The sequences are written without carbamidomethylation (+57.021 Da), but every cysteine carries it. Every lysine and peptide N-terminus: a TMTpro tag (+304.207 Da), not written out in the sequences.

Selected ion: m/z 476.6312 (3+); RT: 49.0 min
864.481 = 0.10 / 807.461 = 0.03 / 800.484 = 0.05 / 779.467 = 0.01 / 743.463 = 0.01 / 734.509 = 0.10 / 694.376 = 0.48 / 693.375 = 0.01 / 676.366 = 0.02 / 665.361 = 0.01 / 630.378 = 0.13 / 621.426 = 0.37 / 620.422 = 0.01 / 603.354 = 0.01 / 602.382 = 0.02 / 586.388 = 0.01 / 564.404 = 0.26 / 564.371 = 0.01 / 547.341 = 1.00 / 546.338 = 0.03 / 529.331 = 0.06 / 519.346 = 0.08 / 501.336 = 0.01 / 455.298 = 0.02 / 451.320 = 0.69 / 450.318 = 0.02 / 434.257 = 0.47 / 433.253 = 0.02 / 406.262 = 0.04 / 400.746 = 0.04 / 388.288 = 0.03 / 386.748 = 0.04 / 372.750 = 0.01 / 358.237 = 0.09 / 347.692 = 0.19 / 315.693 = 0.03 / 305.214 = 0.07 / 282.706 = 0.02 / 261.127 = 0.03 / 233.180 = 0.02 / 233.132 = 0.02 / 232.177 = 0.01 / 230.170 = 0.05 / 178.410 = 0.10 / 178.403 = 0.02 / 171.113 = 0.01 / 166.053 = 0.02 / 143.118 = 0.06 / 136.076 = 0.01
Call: EIM(+15.99)LGLK
Estimated probability: 99%
Modified residues: oxidation on M3
Chemical formula: C52[13C]14H116N10[15N]4O17S
Precursor mass error: +0.2 ppm
Explained intensity: 83%
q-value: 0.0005
Protein match: Glutamine--fructose-6-phosphate aminotransferase [isomerizing] 1 (GFPT1, Q06210)
Position in protein: 523-529
Fragment assignments: 547.341 b2, 451.320 y1, 694.376 b3, 434.257 b1, 621.426 y3, 564.404 y2, 630.378 b3-CH4SO, 734.509 y4, 864.481 b5, 519.346 a2, 305.214 whole tag, 529.331 b2-H2O, 143.118 internal LG-CO, 800.484 b5-CH4SO, 406.262 a1, 807.461 b4, 261.127 internal IM(+15.99), 455.298 prec-CH4SO^3, 233.132 internal IM(+15.99)-CO, 676.366 b3-H2O, 282.706 y2^2, 743.463 b4-CH4SO, 171.113 internal LG, 779.467 a4

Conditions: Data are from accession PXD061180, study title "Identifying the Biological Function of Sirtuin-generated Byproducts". Origin (species): Homo sapiens. Sample conditions: strain: HCT116; material: cell lysate; extract: soluble fraction after 48-58 °C heat gradient; multiplexed treatments: water control, O-acetyl-ADP-ribose, ADP-ribose, nicotinamide, NAD, AMP (1 mM each). Protease: trypsin. Acquired on Orbitrap Fusion Lumos with HCD.